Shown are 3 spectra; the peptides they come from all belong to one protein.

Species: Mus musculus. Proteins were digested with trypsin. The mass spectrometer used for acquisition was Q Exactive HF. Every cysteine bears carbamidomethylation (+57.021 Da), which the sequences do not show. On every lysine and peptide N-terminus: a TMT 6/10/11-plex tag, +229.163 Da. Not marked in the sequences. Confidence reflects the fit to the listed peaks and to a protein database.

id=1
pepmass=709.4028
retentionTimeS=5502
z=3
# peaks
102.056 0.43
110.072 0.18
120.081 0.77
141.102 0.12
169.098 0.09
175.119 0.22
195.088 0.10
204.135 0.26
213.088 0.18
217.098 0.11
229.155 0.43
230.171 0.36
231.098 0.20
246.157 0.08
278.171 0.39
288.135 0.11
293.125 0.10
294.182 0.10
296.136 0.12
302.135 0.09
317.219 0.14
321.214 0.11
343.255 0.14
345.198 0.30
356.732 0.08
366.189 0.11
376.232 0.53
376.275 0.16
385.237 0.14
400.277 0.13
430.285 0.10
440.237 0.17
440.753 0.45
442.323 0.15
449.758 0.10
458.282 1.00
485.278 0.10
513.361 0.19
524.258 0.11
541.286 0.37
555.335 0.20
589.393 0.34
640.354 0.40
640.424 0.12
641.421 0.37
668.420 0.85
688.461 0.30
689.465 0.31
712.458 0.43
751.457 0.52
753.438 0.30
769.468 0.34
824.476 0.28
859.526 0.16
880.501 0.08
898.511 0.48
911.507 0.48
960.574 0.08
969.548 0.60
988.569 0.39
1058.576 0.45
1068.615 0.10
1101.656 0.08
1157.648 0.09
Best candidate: DLPITEAVFSALVTGHAR
P(correct): 99%
Ions assigned: y1 = 175.12 | y2 = 246.16 | y4 = 440.24 | y5 = 541.29 | y6 = 640.35 | y7 = 753.44 | y8 = 824.48 | y9 = 911.51 | y10 = 1058.58 | y11 = 1157.65 | b1 = 345.20 | b2 = 458.28 | b3 = 555.34 | b4 = 668.42 | b5 = 769.47 | b6 = 898.51 | b7 = 969.55 | b8 = 1068.62 | y3-NH3 = 366.19 | y5-NH3 = 524.26 | b5-H2O = 751.46 | b6-H2O = 880.50 | a2 = 430.29 | a4 = 640.42 | internal GH = 195.09 | internal TE-H2O = 213.09 | internal TE = 231.10 | internal TGH = 296.14 | internal TEA = 302.14 | imm(E) = 102.06 | imm(H) = 110.07 | imm(F) = 120.08 | whole tag = 230.17

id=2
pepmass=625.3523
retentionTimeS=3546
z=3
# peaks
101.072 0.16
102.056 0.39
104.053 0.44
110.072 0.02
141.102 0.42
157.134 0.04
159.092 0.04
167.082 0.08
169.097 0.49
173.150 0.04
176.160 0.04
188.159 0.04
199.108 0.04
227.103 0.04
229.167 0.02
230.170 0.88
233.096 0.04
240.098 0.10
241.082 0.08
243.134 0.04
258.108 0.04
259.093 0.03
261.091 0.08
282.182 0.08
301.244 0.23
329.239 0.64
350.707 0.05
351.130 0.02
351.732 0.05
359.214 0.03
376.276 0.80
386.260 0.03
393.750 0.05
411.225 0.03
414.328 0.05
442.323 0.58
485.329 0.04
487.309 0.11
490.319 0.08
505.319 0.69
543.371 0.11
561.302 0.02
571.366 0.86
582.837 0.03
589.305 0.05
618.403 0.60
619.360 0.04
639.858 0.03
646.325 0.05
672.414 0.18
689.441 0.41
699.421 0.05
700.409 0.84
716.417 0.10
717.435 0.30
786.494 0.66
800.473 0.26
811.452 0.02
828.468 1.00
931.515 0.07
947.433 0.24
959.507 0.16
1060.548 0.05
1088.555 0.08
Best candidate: VIEEQMEPALEK
P(correct): 99%
Ions assigned: y1 = 376.28 | y2 = 505.32 | y3 = 618.40 | y4 = 689.44 | y5 = 786.49 | y5++ = 393.75 | b1 = 329.24 | b2 = 442.32 | b3 = 571.37 | b4 = 700.41 | b5 = 828.47 | b6 = 959.51 | b7 = 1088.56 | y2-H2O = 487.31 | y4-NH3 = 672.41 | a1 = 301.24 | a2 = 414.33 | a3 = 543.37 | a5 = 800.47 | a6 = 931.52 | internal PA-CO = 141.10 | internal PA = 169.10 | internal EP-CO = 199.11 | internal EP = 227.10 | internal ME-CO = 233.10 | internal EQ-H2O = 240.10 | internal EE-H2O = 241.08 | internal IE = 243.13 | internal EQ = 258.11 | internal EE = 259.09 | internal ME = 261.09 | internal PAL = 282.18 | internal EPAL = 411.23 | imm(Q) = 101.07 | imm(E) = 102.06 | imm(M) = 104.05 | whole tag = 230.17

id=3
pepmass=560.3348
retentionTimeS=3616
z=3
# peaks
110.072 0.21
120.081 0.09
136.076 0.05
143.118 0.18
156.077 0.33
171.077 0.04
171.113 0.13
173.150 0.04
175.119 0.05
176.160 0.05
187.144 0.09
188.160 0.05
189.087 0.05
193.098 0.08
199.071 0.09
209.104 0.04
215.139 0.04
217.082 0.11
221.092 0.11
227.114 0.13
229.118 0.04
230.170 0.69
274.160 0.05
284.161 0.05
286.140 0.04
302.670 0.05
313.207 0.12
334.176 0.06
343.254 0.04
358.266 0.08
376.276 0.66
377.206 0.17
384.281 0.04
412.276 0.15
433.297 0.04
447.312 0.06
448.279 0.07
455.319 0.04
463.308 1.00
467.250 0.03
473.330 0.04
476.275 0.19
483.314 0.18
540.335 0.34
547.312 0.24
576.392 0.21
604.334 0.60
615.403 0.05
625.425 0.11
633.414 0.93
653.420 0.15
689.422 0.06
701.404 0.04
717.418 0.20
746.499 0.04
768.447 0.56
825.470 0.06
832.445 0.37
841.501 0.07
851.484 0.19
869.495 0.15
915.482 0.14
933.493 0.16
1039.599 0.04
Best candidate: M[+15.9949]VAGLDTIGLSK
P(correct): 99%
Ions assigned: y1 = 376.28 | y2 = 463.31 | y3 = 576.39 | y4 = 633.41 | y5 = 746.50 | b1 = 377.21 | b2 = 476.28 | b3 = 547.31 | b4 = 604.33 | b5 = 717.42 | b6 = 832.45 | b7 = 933.49 | y1-H2O = 358.27 | y4-H2O = 615.40 | b2-CH4SO = 412.28 | b3-CH4SO = 483.31 | b4-CH4SO = 540.34 | b5-CH4SO = 653.42 | b6-CH4SO = 768.45 | b7-CH4SO = 869.50 | b7-H2O = 915.48 | b9-CH4SO = 1039.60 | a2 = 448.28 | a5 = 689.42 | internal VA-CO = 143.12 | internal VA = 171.11 | internal TI-CO = 187.14 | internal DT-CO = 189.09 | internal DT-H2O = 199.07 | internal TI = 215.14 | internal DT = 217.08 | internal LD = 229.12 | internal GLD = 286.14 | whole tag = 230.17

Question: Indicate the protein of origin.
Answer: Leucine-rich PPR motif-containing protein, mitochondrial (Lrpprc, Q6PB66).

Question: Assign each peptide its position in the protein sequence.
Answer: DLPITEAVFSALVTGHAR (226-243), MVAGLDTIGLSK (1163-1174), VIEEQMEPALEK (1223-1234).

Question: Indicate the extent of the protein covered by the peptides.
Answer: Sequence coverage: 42/1392 residues, 3%.